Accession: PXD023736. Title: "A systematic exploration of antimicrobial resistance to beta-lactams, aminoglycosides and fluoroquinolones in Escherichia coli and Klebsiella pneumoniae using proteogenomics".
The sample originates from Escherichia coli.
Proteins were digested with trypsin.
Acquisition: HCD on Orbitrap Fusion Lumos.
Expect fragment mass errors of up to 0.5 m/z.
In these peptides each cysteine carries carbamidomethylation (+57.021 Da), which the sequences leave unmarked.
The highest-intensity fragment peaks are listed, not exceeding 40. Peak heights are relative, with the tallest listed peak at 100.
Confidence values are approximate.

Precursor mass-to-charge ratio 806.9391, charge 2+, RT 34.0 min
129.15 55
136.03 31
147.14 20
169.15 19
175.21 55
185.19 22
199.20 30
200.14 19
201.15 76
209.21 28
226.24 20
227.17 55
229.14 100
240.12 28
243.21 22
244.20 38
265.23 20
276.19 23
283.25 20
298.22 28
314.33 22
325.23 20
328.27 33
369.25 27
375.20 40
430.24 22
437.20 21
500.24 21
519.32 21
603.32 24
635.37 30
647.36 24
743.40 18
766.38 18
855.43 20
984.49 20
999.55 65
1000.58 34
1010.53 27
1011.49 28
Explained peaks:
  175.21 y1
  226.24 b2-H2O
  227.17 b2-NH3
  244.20 b2
  375.20 y3
  603.32 y5
  1010.53 b9
First choice: SRPTIIINDLDAER (0.90)
Modified residues: none; Elemental formula: C68H117N21O24; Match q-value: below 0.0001; Protein: Regulator of nucleoside diphosphate kinase (rnk, P0AFW6); Position in protein: 2-15; Precursor neutral mass: 1611.864 Da; Order taken from the database: S1-R2, P3-D9, L10-D11, A12-E13